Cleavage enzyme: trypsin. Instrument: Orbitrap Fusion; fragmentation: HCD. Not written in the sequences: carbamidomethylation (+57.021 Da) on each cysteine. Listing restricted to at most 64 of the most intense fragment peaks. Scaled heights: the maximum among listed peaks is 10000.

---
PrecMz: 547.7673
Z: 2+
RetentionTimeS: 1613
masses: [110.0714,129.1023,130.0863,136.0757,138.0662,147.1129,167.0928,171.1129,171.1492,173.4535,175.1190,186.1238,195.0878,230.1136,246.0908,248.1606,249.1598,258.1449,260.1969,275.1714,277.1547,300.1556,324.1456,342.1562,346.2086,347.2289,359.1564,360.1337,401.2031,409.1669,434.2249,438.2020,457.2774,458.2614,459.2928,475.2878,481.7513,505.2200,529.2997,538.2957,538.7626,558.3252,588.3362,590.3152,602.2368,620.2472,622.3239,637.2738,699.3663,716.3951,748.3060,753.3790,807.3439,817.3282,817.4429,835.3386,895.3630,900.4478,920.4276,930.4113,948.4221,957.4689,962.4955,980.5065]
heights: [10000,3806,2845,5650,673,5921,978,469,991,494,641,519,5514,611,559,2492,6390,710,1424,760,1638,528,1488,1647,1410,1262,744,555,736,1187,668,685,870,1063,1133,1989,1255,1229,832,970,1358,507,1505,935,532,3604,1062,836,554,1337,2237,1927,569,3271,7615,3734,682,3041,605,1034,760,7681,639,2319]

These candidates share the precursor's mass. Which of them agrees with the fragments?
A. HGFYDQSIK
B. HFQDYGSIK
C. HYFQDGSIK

A, i.e. HGFYDQSIK. Matches (b and y ions) = 15 for A, 7 for B and 7 for C.

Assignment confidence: very strong, 99%
Ion assignments:
imm(H)	110.0714
y8	957.4689
y1	147.1129
imm(Y)	136.0757
b2	195.0878
y1-H2O	129.1023
b7	835.3386
b5	620.2472
b7-H2O	817.3282
y7	900.4478
y1-NH3	130.0863
b6	748.3060
y4	475.2878
y6	753.3790
b3	342.1562
b3-H2O	324.1456
y2	260.1969
parent-H2O++	538.7626
y3	347.2289
b4	505.2200
b7-H2O++	409.1669
y4-NH3	458.2614
b8-H2O	930.4113
a2	167.0928
y5	590.3152
y4-H2O	457.2774
b8	948.4221
a8	920.4276
a7	807.3439
b5-H2O	602.2368